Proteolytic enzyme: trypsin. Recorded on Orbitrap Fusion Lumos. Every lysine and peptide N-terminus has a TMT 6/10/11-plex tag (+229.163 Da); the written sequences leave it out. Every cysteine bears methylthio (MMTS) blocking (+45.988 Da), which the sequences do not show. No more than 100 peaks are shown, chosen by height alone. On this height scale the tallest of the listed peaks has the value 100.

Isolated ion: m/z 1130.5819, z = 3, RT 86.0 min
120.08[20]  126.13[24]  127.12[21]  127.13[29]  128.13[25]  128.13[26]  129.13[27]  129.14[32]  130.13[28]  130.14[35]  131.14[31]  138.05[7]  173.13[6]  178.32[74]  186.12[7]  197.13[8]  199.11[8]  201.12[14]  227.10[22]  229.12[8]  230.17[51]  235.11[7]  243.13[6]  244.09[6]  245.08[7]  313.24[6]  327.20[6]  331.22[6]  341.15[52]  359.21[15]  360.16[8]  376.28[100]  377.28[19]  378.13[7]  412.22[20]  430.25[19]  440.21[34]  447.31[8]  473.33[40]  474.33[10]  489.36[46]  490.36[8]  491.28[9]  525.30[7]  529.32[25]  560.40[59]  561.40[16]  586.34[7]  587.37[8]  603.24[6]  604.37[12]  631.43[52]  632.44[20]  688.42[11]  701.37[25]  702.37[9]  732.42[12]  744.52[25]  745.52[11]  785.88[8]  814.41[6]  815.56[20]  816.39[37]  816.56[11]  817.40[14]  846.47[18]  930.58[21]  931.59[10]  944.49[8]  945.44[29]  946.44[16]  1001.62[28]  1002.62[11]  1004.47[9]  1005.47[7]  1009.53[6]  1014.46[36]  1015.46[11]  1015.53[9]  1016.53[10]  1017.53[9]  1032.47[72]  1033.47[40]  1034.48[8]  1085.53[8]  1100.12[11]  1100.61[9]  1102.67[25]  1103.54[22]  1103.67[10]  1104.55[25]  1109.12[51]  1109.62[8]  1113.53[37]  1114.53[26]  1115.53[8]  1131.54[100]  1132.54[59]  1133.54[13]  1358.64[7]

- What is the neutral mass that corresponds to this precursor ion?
  First m/z − 1.00728, then × 3: 3388.724 Da.

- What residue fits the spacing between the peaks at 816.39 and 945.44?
  A residue mass of 129.04, that of glutamate (E), matches the observed gap of 129.05.

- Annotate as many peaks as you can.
  376.28 -> y1 +K; 489.36 -> y2 +L; 560.40 -> y3 +A; 631.43 -> y4 +A; 744.52 -> y5 +L; 815.56 -> y6 +A; 930.58 -> y7 +D; 1001.62 -> y8 +A; 1102.67 -> y9 +T; 359.21 -> b1 +E; 430.25 -> b2 +A; 529.32 -> b3 +V; 586.34 -> b4 +G; 701.37 -> b5 +D; 816.39 -> b6 +D; 945.44 -> b7 +E; 1032.47 -> b8 +S; 1014.46 -> b8-H2O; 1113.53 -> b9-H2O; 331.22 -> a1; 1004.47 -> a8; 197.13 -> internal-VP; 199.11 -> internal-PE-CO; 201.12 -> internal-DL-CO; 227.10 -> internal-PE; 229.12 -> internal-DL; 244.09 -> internal-EN; 245.08 -> internal-DE; 327.20 -> internal-NVL; 341.15 -> internal-PEN; 378.13 -> internal-FDD; 440.21 -> internal-VPEN; 120.08 -> immonium F; 230.17 -> intact tag; 126.13 -> reporter ion; 127.12 -> reporter ion; 127.13 -> reporter ion; 128.13 -> reporter ion; 128.13 -> reporter ion; 129.13 -> reporter ion; 129.14 -> reporter ion; 130.13 -> reporter ion; 130.14 -> reporter ion; 131.14 -> reporter ion; 377.28 -> y1 isotope; 490.36 -> y2 isotope; 561.40 -> y3 isotope; 632.44 -> y4 isotope; 702.37 -> b5 isotope; 745.52 -> y5 isotope; 816.56 -> y6 isotope; 817.40 -> b6 isotope; 931.59 -> y7 isotope; 946.44 -> b7 isotope; 1002.62 -> y8 isotope; 1005.47 -> a8 isotope; 1015.46 -> b8-H2O isotope; 1033.47 -> b8 isotope; 1034.48 -> b8 2nd isotope; 1103.67 -> y9 isotope; 1114.53 -> b9-H2O isotope; 1115.53 -> b9-H2O 2nd isotope

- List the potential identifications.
  EAVGDDESVPENVLNFDDLTADALAALK
P(correct): 0.99